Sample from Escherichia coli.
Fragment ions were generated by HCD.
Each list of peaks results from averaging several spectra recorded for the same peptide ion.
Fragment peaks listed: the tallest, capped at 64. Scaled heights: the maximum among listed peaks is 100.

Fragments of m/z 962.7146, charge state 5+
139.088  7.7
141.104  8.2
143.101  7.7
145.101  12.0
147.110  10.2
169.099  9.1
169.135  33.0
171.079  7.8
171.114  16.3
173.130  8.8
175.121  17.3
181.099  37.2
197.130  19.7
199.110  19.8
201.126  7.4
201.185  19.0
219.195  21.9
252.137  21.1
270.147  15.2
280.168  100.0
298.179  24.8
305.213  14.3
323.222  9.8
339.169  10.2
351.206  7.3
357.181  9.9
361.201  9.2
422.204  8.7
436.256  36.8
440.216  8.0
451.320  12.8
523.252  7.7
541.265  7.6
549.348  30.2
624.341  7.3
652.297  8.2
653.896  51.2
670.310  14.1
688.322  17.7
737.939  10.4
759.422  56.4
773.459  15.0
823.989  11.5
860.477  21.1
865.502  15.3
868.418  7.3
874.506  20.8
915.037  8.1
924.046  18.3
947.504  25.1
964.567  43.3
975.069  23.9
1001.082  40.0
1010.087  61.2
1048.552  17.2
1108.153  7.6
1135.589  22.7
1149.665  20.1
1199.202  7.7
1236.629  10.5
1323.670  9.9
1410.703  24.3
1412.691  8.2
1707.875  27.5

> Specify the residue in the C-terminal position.
That is arginine (R).

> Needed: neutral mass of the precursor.
4808.537 Da [(m/z − 1.00728) × 5].

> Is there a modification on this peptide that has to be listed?
The answer is yes: an iTRAQ 8-plex tag on the N-terminus and an iTRAQ 8-plex tag on K6.

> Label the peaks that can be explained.
141.104: PA-CO internal; 169.099: PA internal; 169.135: PV-CO internal; 171.114: PT-CO internal; 173.130: TV-CO internal; 175.121: y1; 181.099: PT-H2O internal; 197.130: PV internal; 199.110: PT internal; 201.126: TV internal; 252.137: TAP-H2O internal; 270.147: TAP internal; 280.168: PVT-H2O internal; 298.179: PVT internal; 305.213: intact tag; 357.181: PTAS internal; 361.201: y2; 436.256: b1; 549.348: b2; 653.896: b6^2; 737.939: b8^2; 759.422: y6; 773.459: b9^2; 823.989: b10^2; 860.477: y7; 865.502: b11-H2O^2; 915.037: b12-H2O^2; 924.046: b12^2; 947.504: y8; 1001.082: b14-H2O^2; 1010.087: b14^2; 1048.552: y9; 1108.153: b16^2; 1135.589: y10; 1149.665: b17-H2O^2; 1199.202: b18-H2O^2; 1236.629: y11; 1323.670: y12; 1410.703: y13; 1707.875: y16

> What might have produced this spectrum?
1. (+304.21)-MLPNNK(+304.21)PAATTVTAPVTVPTASTTEPTVSSTSTSTPISTWR 0.99

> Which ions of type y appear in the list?
y1, y2, y6, y7, y8, y9, y10, y11, y12, y13 and y16.

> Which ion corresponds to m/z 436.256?
Assignment for m/z 436.256: b1, i.e. the first residue (M), charge 1+.